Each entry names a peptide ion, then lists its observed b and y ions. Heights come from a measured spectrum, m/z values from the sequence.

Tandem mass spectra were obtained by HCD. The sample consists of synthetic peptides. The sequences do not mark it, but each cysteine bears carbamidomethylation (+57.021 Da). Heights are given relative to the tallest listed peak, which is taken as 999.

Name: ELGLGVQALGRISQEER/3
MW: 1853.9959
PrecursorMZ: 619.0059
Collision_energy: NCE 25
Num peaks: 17
175.119 4 y1
243.134 49 b2
300.155 39 b3
304.162 6 y2
413.239 5 b4
470.261 8 b5
487.754 75 y8^2+
544.296 49 y9^2+
561.263 6 y4
579.815 120 y10^2+
643.844 403 y11^2+
648.295 24 y5
693.378 195 y12^2+
721.889 999 y13^2+
778.431 70 y14^2+
806.942 528 y15^2+
863.484 17 y16^2+

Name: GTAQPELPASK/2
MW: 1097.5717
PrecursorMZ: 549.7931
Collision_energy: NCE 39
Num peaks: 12
147.113 38 y1
159.076 127 b2
230.114 19 b3
234.145 199 y2
305.182 54 y3
358.172 22 b4
371.211 102 y7^2+
402.235 999 y4
515.319 214 y5
644.361 56 y6
741.414 590 y7
940.510 8 y9

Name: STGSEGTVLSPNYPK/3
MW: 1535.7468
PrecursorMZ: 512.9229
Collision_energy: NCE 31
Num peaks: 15
147.113 254 y1
189.087 679 b2
244.166 999 y2
309.666 36 y5^2+
407.229 127 y3
462.183 39 b5
521.272 129 y4
618.325 197 y5
646.330 32 y12^2+
705.357 279 y6
818.441 309 y7
832.405 39 b9
917.509 153 y8
1018.557 52 y9
1075.578 94 y10

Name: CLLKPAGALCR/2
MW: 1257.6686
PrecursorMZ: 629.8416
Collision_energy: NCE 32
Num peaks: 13
175.119 48 y1
274.122 455 b2
335.150 8 y2
372.695 31 y7^2+
387.206 198 b3
436.742 83 y8^2+
493.284 16 y9^2+
576.292 36 y5
647.329 32 y6
744.382 999 y7
811.449 8 b8
872.477 146 y8
985.561 120 y9

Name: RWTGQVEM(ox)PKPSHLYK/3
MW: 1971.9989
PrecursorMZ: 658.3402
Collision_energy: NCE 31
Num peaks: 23
147.113 664 y1
310.176 703 y2
315.161 77 b5^2+
343.188 66 b2
364.696 47 b6^2+
423.260 91 y3
429.217 143 b7^2+
444.235 68 b3
485.279 166 y8^2+
501.257 76 b4
558.797 88 y9^2+
623.318 58 y10^2+
629.315 749 b5
707.351 156 b12^2+
728.384 392 b6
744.404 999 y6
775.880 819 b13^2+
832.422 399 b14^2+
857.426 719 b7
872.499 123 y7
913.954 126 b15^2+
969.552 332 y8
1004.462 260 b8

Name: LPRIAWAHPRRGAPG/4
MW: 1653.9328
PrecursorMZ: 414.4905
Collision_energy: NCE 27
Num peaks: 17
173.092 10 y2
211.144 3 b2
276.187 3 b5^2+
355.706 12 y7^2+
367.245 4 b3
424.236 14 y8^2+
457.252 15 y5
459.754 43 y9^2+
471.278 3 b12^3+
480.329 4 b4
482.273 31 y13^3+
494.957 4 b13^3+
514.624 999 y14^3+
551.366 7 b5
552.794 43 y10^2+
588.313 13 y11^2+
644.855 14 y12^2+

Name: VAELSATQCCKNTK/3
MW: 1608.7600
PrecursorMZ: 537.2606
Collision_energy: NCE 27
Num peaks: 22
147.113 15 y1
171.113 285 b2
248.160 17 y2
300.155 127 b3
362.203 21 y3
413.239 17 b4
469.713 14 y7^2+
490.298 9 y4
500.271 9 b5
520.237 92 y8^2+
555.755 112 y9^2+
571.309 13 b6
599.271 536 y10^2+
650.329 20 y5
655.813 437 y11^2+
720.334 999 y12^2+
755.853 703 y13^2+
810.360 42 y6
938.418 29 y7
1039.466 35 y8
1110.503 17 y9
1197.535 27 y10

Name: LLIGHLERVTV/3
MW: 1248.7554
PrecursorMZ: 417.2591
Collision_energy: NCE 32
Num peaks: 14
110.071 351 immonium H
118.086 52 y1
219.134 86 y2
227.175 138 b2
427.248 799 y7^2+
455.759 614 y8^2+
474.303 126 y4
512.301 299 y9^2+
568.843 145 y10^2+
603.346 472 y5
716.430 999 y6
853.489 95 y7
910.510 603 y8
1023.595 28 y9